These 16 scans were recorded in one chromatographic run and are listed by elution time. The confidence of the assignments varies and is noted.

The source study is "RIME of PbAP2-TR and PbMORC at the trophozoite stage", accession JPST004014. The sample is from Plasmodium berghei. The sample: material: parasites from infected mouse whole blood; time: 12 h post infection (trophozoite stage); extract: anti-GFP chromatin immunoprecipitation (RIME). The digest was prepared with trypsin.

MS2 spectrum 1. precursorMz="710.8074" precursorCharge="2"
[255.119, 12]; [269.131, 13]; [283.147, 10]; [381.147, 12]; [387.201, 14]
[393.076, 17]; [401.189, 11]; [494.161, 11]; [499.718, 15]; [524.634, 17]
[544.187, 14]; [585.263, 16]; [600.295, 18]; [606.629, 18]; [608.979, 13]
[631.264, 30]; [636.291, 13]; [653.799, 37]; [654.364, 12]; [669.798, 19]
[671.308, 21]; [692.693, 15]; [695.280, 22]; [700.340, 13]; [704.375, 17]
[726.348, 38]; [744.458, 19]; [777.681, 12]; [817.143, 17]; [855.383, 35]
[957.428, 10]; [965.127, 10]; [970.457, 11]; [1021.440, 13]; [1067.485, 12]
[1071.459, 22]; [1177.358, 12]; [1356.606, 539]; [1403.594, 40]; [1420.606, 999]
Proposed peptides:
- DREPIDEDEM[Oxidation]R (60%)
- something else (40%)
Neutral mass: 1419.600 Da
Interpreted peaks:
  695.28 y5+
  726.35 b6+
  855.38 b7+
  387.20 y3-CH4SO+
  631.26 y5-CH4SO+
  1420.61 prec+

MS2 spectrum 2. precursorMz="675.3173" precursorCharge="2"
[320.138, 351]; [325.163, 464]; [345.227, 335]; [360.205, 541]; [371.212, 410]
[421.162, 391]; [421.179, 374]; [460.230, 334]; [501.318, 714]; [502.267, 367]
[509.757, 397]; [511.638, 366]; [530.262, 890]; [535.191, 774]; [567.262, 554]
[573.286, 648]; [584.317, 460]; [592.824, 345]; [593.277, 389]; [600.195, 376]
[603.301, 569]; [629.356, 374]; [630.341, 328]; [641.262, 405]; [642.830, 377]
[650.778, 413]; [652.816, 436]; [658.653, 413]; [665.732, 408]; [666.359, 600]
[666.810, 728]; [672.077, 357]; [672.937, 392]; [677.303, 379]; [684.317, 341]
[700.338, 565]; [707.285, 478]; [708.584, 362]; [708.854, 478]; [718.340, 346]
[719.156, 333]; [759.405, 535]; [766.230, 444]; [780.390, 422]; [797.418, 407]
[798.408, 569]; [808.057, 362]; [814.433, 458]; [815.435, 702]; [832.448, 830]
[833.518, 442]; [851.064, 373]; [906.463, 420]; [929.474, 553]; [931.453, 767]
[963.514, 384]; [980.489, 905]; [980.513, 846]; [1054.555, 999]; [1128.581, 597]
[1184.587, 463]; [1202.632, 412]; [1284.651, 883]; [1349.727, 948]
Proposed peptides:
- DANKTLTANTGDE (90%)
Species: Plasmodium berghei; Neutral mass: 1348.620 Da; Order not shown by the fragments: D1-T5, T7-A8, T10-E13
Interpreted peaks:
  421.16 y4+
  535.19 y5+
  707.29 y7+
  530.26 b5+
  815.44 b8+
  929.47 b9+
  573.29 y11-H2O++
  797.42 b8-H2O+
  798.41 b8-NH3+
  593.28 b12-NH3++
  502.27 a5+
  666.81 prec-NH3++

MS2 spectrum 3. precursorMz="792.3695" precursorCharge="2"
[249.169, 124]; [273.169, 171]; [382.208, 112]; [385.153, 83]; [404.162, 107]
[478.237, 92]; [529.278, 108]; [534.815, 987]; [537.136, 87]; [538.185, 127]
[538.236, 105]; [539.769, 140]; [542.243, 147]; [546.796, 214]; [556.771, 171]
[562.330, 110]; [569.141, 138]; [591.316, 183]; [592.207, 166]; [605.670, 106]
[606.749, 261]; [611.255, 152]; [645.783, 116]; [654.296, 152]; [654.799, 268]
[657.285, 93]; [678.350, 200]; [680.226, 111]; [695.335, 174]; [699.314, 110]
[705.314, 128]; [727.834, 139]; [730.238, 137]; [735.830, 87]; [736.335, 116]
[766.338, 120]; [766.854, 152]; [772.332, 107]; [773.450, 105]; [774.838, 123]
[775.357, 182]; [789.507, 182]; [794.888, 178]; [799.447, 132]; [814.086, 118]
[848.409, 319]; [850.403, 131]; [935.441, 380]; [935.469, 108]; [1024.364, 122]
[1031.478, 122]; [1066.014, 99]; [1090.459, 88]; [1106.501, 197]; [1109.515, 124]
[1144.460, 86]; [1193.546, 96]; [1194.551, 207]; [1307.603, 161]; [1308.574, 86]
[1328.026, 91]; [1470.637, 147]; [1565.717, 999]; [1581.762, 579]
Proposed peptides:
- IYNSGNSGNSNTDLK (90%)
Species: Plasmodium berghei; Neutral mass: 1582.724 Da; Order not shown by the fragments: G5-N6, G8-K15
Interpreted peaks:
  848.41 y8+
  935.44 y9+
  1106.50 y11+
  1193.55 y12+
  1307.60 y13+
  654.30 y13++
  1470.64 y14+
  735.83 y14++
  478.24 b4+
  736.34 b7+
  1031.48 y10-H2O+
  645.78 y13-NH3++
  1090.46 b11-H2O+

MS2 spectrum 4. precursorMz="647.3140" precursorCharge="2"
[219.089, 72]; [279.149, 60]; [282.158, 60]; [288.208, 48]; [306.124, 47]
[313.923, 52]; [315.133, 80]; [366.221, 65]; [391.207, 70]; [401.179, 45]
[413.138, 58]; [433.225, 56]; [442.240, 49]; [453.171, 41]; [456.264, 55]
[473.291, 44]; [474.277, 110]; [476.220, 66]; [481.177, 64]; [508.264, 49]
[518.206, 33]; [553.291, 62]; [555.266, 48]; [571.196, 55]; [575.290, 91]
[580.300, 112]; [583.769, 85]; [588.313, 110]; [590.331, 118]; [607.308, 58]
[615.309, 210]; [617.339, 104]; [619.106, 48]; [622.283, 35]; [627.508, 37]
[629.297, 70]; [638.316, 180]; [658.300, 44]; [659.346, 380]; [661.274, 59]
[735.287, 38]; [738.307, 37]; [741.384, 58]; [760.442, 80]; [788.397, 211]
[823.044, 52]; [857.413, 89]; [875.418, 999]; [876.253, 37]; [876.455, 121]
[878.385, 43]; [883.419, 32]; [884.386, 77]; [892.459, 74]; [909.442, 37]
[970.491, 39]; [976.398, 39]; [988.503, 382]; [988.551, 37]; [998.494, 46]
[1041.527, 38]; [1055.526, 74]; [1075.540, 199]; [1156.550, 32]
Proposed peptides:
- M[Oxidation]ASISEADNAIR (99%)
Species: Plasmodium berghei; Neutral mass: 1292.613 Da; Order not shown by the fragments: M1-A2, N9-A10, I11-R12
Interpreted peaks:
  288.21 y2+
  473.29 y4+
  588.31 y5+
  659.35 y6+
  788.40 y7+
  875.42 y8+
  988.50 y9+
  1075.54 y10+
  456.26 y4-NH3+
  857.41 y8-H2O+
  970.49 y9-H2O+
  401.18 b4-H2O+
  615.31 prec-CH4SO++
  638.32 prec-H2O++

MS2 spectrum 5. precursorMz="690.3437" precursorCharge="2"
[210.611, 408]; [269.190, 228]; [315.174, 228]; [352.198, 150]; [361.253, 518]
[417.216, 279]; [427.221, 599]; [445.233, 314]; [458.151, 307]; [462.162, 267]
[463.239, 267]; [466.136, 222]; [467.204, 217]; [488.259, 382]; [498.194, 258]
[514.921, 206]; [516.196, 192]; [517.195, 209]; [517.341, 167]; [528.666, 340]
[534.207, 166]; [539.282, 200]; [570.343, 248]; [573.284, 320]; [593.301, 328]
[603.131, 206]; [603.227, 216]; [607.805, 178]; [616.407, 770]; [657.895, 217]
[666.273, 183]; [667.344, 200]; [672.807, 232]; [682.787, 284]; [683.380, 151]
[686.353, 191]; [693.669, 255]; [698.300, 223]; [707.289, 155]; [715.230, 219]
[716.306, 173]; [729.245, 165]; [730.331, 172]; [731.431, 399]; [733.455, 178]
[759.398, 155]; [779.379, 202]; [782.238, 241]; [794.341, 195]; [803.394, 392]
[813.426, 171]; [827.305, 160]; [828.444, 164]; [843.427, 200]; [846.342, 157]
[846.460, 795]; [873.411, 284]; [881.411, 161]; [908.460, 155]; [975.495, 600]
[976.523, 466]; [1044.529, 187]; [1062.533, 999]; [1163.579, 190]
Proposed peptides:
- ESTSEDDVGVTIK (90%)
Species: Plasmodium berghei; Neutral mass: 1378.673 Da; Order not shown by the fragments: E1-S2, G9-K13
Interpreted peaks:
  517.34 y5+
  616.41 y6+
  731.43 y7+
  846.46 y8+
  975.50 y9+
  488.26 y9++
  1062.53 y10+
  1163.58 y11+
  534.21 b5+
  828.44 y8-H2O+
  1044.53 y10-H2O+
  573.28 y11-H2O++
  516.20 b5-H2O+

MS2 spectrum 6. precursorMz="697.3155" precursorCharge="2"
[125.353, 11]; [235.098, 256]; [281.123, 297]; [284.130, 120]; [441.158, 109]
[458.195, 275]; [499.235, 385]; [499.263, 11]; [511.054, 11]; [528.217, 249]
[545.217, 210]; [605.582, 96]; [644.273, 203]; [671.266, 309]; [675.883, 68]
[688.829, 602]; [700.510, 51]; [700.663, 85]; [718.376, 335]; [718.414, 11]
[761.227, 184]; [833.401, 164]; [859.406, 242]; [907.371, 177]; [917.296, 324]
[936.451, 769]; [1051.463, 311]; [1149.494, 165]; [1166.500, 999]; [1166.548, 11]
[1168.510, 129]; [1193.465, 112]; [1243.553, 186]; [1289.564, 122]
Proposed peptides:
- NLDDSMNDQTLK (90%)
Species: Plasmodium berghei; Neutral mass: 1392.616 Da; Order not shown by the fragments: N1-L2, N7-K12
Interpreted peaks:
  718.38 y6+
  936.45 y8+
  1051.46 y9+
  1166.50 y10+
  458.20 b4+
  545.22 b5+
  1149.49 y10-NH3+
  441.16 b4-NH3+

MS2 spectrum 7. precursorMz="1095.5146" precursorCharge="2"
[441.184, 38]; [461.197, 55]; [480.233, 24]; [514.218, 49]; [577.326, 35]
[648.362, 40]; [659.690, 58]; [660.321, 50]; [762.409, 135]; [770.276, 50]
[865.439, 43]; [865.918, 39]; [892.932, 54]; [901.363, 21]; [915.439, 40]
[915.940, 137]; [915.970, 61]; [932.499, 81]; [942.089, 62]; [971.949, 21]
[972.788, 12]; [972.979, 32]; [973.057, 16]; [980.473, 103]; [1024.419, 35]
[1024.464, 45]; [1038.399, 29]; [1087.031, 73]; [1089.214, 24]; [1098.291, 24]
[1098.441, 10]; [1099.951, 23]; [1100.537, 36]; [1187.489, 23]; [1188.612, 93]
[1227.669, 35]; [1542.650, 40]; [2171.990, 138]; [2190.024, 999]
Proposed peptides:
- TEETPNDNTANAGINASITEK (90%)
Species: Plasmodium berghei; Neutral mass: 2189.015 Da; Order not shown by the fragments: T1-E2, P5-N8, A10-N11, G13-I14, S17-K21
Interpreted peaks:
  577.33 y5+
  648.36 y6+
  762.41 y7+
  932.50 y9+
  1188.61 y12+
  865.44 y17++
  915.94 y18++
  980.47 y19++
  461.20 b4+
  901.36 b8+
  1187.49 b11+
  1542.65 b15+
  1100.54 y11-NH3+
  971.95 y19-NH3++
  770.28 b7-NH3+
  2190.02 prec+

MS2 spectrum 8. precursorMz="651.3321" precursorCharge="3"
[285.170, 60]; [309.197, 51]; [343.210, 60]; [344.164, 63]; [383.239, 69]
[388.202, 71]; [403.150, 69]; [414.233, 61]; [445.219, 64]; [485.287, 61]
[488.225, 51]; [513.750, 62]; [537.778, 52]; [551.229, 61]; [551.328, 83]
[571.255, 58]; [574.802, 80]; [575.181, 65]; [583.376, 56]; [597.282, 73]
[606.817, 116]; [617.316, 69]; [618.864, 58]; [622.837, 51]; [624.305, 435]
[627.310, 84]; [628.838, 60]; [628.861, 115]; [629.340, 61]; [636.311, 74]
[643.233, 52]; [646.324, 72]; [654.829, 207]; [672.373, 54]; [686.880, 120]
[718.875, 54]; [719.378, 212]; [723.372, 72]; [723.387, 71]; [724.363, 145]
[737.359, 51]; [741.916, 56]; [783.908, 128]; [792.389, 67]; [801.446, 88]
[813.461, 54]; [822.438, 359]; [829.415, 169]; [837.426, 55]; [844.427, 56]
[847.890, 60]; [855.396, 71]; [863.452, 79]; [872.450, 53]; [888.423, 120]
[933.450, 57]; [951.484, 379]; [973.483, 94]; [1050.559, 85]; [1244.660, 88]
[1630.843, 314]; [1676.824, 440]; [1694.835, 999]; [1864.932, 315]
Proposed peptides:
- SGIEEKPM[Oxidation]IEVVYQGEK (99%)
Neutral mass: 1950.974 Da; Order not shown by the fragments: G2-I3, P7-M8, Y13-G15, E16-K17
Interpreted peaks:
  624.31 y5+
  723.37 y6+
  822.44 y7+
  951.48 y8+
  654.83 y11++
  718.88 y12++
  1694.84 y14+
  1864.93 y16+
  888.42 b8+
  1676.82 b15+
  933.45 y8-H2O+
  1244.66 y11-CH4SO+
  646.32 y11-NH3++
  686.88 y12-CH4SO++
  1630.84 y14-CH4SO+
  627.31 b6-NH3+
  724.36 b7-NH3+
  737.36 b13-H2O++

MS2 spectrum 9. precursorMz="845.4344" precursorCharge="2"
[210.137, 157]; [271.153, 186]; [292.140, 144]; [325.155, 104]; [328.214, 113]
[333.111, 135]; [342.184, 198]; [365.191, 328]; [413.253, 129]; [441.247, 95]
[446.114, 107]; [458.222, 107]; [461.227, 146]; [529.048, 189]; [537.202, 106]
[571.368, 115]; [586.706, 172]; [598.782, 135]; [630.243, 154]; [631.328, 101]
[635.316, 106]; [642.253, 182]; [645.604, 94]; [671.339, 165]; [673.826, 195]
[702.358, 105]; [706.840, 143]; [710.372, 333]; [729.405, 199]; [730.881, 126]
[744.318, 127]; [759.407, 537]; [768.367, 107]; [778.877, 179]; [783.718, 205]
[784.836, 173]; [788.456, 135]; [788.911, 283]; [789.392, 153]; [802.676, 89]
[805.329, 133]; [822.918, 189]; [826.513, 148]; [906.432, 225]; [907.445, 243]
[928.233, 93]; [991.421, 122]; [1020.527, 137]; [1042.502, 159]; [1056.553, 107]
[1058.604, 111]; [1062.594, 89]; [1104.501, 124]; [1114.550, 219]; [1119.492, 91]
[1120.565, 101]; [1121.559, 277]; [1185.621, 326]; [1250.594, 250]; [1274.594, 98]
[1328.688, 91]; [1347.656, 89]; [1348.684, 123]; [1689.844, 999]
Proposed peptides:
- NGVAVETLM[Oxidation]GANEGALK (90%)
Species: Plasmodium berghei; Neutral mass: 1688.854 Da; Order not shown by the fragments: N1-V3, G10-K17
Interpreted peaks:
  759.41 y8+
  906.43 y9+
  1120.57 y11+
  1348.68 y13+
  710.37 y14++
  441.25 b5+
  671.34 b7+
  1185.62 y12-CH4SO+
  325.16 b4-NH3+
  1042.50 b11-NH3+
  413.25 a5+

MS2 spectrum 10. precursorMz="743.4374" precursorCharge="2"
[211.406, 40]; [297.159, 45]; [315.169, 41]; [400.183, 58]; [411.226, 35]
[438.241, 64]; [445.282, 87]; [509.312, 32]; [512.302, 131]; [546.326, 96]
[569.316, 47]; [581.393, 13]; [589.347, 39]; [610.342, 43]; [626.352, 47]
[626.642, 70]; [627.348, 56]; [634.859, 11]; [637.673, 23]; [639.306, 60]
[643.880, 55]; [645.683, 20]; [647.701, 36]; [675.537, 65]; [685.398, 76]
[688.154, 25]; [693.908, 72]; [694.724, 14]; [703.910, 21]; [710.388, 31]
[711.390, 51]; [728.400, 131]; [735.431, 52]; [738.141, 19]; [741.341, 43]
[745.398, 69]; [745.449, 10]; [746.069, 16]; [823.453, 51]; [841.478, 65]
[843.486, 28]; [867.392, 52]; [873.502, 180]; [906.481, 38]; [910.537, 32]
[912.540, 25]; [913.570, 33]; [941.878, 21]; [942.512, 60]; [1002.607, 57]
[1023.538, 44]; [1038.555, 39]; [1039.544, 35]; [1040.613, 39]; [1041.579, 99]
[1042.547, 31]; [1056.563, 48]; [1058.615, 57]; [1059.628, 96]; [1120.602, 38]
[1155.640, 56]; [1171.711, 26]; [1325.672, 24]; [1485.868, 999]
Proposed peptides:
- VTNLGKDVITNIAK (98%)
Species: Plasmodium berghei; Neutral mass: 1484.860 Da; Order not shown by the fragments: T2-N3, G5-K6, V8-I9, A13-K14
Interpreted peaks:
  445.28 y4+
  546.33 y5+
  873.50 y8+
  1058.62 y10+
  1171.71 y11+
  693.91 y13++
  315.17 b3+
  728.40 b7+
  1041.58 b10+
  1155.64 b11+
  634.86 b12++
  1040.61 y10-H2O+
  685.40 y13-NH3++
  297.16 b3-H2O+
  411.23 b4-NH3+
  710.39 b7-H2O+
  512.30 b10-H2O++
  569.32 b11-H2O++
  626.35 b12-NH3++
  1485.87 prec+

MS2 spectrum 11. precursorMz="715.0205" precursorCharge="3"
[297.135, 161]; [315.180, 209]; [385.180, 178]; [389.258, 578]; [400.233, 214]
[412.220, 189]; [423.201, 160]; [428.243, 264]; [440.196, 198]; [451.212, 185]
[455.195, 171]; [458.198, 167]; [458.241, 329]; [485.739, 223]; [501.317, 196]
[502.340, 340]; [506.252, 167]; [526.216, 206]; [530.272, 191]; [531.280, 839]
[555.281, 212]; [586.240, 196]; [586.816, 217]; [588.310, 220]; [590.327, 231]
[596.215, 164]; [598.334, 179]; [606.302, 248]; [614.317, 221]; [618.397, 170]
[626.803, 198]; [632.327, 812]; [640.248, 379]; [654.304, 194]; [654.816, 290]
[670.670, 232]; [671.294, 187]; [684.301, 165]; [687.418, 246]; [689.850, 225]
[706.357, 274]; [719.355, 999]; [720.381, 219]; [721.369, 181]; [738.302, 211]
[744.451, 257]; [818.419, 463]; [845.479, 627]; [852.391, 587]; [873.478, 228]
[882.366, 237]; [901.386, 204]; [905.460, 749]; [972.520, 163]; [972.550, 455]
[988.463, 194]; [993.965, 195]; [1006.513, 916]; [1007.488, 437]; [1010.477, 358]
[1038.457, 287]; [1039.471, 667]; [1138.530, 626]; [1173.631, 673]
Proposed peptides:
- GVLEGGHSDWVTSVSTPTDAK (90%)
Species: Plasmodium berghei; Neutral mass: 2142.040 Da; Order not shown by the fragments: G1-V2, L3-D9, P17-K21
Interpreted peaks:
  531.28 y5+
  632.33 y6+
  719.36 y7+
  818.42 y8+
  905.46 y9+
  1006.51 y10+
  993.97 y19++
  852.39 b9+
  1038.46 b10+
  614.32 y6-H2O+
  654.30 b13-H2O++
  1010.48 a10+

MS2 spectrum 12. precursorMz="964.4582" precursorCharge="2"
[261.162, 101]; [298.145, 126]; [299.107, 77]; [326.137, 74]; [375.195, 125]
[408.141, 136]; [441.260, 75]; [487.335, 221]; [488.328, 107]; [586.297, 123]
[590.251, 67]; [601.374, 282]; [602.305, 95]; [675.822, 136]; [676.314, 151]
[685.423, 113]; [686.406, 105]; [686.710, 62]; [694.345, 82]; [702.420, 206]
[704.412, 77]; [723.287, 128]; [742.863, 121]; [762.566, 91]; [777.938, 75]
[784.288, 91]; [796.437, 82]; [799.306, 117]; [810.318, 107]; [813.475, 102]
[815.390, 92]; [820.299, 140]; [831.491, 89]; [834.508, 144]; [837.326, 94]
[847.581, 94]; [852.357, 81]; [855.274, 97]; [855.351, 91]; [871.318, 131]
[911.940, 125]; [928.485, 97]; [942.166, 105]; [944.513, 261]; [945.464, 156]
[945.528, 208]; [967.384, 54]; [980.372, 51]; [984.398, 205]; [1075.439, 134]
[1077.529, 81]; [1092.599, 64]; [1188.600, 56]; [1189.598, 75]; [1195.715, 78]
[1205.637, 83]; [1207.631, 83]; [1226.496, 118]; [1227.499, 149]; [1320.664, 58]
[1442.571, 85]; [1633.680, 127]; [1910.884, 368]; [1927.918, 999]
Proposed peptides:
- SIDEYDNFNQTNLINK (90%)
Species: Plasmodium berghei; Neutral mass: 1926.902 Da; Order not shown by the fragments: S1-Y5, N9-Q10, N12-K16
Interpreted peaks:
  601.37 y5+
  702.42 y6+
  944.51 y8+
  1205.64 y10+
  1320.66 y11+
  723.29 b6+
  837.33 b7+
  984.40 b8+
  1226.50 b10+
  1188.60 y10-NH3+
  911.94 y15-H2O++
  298.15 b3-H2O+
  590.25 b5-H2O+
  820.30 b7-NH3+
  967.38 b8-NH3+
  1927.92 prec+
  408.14 internal DEY
  1189.60 y10-NH3+ iso1
  1227.50 b10+ iso1

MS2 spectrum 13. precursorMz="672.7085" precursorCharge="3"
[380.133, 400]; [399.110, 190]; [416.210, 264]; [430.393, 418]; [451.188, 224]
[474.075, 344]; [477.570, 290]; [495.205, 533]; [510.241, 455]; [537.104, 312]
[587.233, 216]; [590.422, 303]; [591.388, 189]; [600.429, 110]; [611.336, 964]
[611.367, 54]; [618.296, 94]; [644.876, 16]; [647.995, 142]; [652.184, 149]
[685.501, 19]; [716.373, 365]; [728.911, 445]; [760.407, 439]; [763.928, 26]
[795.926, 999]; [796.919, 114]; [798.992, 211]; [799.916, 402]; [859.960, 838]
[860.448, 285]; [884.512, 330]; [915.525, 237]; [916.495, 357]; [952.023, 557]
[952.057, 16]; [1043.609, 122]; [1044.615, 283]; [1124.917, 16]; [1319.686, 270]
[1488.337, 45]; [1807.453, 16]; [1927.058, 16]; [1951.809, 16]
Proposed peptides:
- IAIGAASIM[Oxidation]EKEDIGQIIK (90%)
Species: Plasmodium berghei; Neutral mass: 2015.104 Da; Order not shown by the fragments: G4-A5, S7-I8, M9-E10, E12-K19
Interpreted peaks:
  915.53 y8+
  1043.61 y9+
  1319.69 y11+
  760.41 y13++
  795.93 y14++
  859.96 y16++
  916.50 y17++
  611.34 y17+++
  952.02 y18++
  763.93 y14-CH4SO++

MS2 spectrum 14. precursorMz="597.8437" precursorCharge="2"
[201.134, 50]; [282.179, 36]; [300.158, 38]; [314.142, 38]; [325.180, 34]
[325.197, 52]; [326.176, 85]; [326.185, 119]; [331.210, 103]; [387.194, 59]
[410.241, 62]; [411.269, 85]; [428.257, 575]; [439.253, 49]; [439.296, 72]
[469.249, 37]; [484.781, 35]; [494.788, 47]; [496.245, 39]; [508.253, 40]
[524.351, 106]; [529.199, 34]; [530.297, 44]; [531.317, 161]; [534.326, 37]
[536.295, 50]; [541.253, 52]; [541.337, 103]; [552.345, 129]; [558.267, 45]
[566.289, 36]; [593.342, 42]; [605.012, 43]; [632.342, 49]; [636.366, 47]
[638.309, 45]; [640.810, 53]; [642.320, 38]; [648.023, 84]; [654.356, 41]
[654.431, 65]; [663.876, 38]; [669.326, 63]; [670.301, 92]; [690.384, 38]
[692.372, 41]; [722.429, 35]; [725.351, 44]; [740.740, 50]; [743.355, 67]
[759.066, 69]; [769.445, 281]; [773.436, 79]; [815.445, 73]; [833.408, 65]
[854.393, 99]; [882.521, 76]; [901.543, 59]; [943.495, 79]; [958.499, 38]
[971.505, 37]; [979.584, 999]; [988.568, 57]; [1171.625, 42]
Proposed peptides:
- TNPLDLLPPSK (99%)
Species: Plasmodium berghei; Neutral mass: 1193.673 Da; Order not shown by the fragments: T1-N2, P8-K11
Interpreted peaks:
  428.26 y4+
  541.34 y5+
  654.43 y6+
  769.45 y7+
  882.52 y8+
  979.58 y9+
  541.25 b5+
  654.36 b6+
  410.24 y4-H2O+

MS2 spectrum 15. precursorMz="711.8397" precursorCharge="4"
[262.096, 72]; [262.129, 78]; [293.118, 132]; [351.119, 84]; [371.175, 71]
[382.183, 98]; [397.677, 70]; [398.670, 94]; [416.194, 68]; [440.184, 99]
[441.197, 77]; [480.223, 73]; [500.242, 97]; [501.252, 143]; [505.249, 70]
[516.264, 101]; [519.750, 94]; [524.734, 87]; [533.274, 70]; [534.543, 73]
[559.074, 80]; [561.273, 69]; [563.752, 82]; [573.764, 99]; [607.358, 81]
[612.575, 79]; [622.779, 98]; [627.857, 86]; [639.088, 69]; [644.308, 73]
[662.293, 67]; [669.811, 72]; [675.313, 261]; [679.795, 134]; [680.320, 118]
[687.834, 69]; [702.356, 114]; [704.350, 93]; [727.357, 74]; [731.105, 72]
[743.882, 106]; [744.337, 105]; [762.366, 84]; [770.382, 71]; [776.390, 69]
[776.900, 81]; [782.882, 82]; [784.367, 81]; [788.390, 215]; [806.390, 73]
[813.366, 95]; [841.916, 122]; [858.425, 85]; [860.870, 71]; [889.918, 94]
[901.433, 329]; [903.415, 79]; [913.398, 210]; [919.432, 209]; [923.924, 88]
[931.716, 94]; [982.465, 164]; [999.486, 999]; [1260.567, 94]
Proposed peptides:
- FNKDQQSAFYEILNM[Oxidation]PNLNEEQR (90%)
Species: Staphylococcus aureus; Neutral mass: 2843.330 Da; Order not shown by the fragments: F1-D4, Q5-A8, Y10-E11, P16-N17, E20-R23
Interpreted peaks:
  561.27 y4+
  675.31 y5+
  788.39 y6+
  999.49 y8+
  500.24 y8++
  573.76 y9++
  1260.57 y10+
  743.88 y12++
  889.92 y14++
  505.25 b4+
  919.43 b8+
  679.80 b11++
  770.38 y6-H2O+
  982.47 y8-NH3+
  744.34 b6-NH3+
  901.43 b8-H2O+
  784.37 b13-NH3++
  440.18 internal FYE

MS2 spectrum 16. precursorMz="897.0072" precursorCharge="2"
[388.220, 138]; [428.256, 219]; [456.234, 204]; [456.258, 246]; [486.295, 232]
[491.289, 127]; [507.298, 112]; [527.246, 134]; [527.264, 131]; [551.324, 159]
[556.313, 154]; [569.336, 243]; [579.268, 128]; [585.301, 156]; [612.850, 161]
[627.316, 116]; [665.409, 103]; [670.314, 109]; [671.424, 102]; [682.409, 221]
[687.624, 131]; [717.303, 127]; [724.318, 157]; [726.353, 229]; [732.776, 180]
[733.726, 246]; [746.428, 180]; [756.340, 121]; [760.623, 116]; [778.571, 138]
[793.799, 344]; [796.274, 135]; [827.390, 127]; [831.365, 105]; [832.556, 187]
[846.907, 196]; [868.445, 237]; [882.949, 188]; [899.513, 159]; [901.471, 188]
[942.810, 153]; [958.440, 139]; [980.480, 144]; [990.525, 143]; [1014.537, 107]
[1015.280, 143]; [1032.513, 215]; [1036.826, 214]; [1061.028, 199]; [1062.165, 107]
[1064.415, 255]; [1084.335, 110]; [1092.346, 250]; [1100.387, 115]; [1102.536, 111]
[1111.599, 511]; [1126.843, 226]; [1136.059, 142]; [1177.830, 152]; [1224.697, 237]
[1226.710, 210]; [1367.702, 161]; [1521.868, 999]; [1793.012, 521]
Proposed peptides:
- TGLPSILPDNISVLEPK (90%)
Species: Plasmodium berghei; Neutral mass: 1792.000 Da; Order not shown by the fragments: T1-L3, P4-I6, N10-V13, L14-K17
Interpreted peaks:
  486.30 y4+
  899.51 y8+
  1014.54 y9+
  1111.60 y10+
  556.31 y10++
  1224.70 y11+
  612.85 y11++
  1521.87 y14+
  569.34 b6+
  682.41 b7+
  551.32 b6-H2O+
  990.53 b10-H2O+
  1793.01 prec+
  527.25 internal PDNIS